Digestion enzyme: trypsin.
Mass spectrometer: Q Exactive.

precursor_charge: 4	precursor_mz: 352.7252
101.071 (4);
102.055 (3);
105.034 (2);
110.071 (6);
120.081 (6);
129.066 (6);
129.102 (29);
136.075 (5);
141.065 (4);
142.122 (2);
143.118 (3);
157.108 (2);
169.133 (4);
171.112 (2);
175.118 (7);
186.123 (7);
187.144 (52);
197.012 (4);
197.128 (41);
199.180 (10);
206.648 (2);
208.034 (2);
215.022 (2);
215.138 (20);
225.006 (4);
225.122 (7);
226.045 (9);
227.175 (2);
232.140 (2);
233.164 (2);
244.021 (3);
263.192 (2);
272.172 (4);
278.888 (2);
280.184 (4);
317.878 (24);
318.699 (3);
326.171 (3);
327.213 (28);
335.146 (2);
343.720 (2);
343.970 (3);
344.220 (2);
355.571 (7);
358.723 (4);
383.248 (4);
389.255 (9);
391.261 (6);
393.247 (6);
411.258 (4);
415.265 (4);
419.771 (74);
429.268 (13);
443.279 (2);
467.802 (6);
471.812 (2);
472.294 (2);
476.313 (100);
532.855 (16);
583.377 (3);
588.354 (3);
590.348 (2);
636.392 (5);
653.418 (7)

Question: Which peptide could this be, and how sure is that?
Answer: ELTLLGKPKRPR
Match confidence: firm, 99%
Other candidates: none

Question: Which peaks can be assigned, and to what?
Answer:
a1: 102.055
LG-CO internal: 143.118
y1-H2O: 157.108
LG internal: 171.112
y1: 175.118
GK internal: 186.123
LL-CO internal: 199.180
a2: 215.138
b2-H2O: 225.122
LL internal: 227.175
y2: 272.172
y7^3: 280.184
y8^3: 317.878
y5-NH3^2: 318.699
b3-H2O: 326.171
y5^2: 327.213
y9^3: 355.571
y10^3: 389.255
y6^2: 391.261
y7-NH3^2: 411.258
y7^2: 419.771
y8-NH3^2: 467.802
y8^2: 476.313
y9^2: 532.855
y10^2: 583.377
y5-NH3: 636.392
y5: 653.418

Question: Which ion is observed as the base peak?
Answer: The annotation at m/z 476.313 is y8^2, which stands for the last 8 residues (LGKPKRPR), charge 2+.

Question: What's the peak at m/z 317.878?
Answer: The peak at m/z 317.878 is assigned to y8^3, which represents the last 8 residues (LGKPKRPR), charge 3+.

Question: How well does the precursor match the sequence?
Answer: The calculated m/z comes out at 352.7253, for an error of -0.3 ppm.

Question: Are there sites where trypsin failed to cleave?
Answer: Count: 1. Location: after K9.